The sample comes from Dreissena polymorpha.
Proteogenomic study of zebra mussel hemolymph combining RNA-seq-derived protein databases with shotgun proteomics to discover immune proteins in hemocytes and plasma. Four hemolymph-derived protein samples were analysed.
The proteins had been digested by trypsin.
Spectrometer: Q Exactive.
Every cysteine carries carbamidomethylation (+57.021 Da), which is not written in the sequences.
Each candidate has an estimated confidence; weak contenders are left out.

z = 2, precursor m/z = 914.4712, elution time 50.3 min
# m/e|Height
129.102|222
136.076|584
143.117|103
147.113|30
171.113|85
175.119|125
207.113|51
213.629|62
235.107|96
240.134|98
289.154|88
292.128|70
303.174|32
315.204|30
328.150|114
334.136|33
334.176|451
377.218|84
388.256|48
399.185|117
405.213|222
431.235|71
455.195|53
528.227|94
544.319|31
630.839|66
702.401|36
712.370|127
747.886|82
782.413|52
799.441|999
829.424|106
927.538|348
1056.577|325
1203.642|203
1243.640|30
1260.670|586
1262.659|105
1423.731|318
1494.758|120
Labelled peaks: no ion series assigned
Best hit: no reliable match
Precursor neutral mass: 1826.928 Da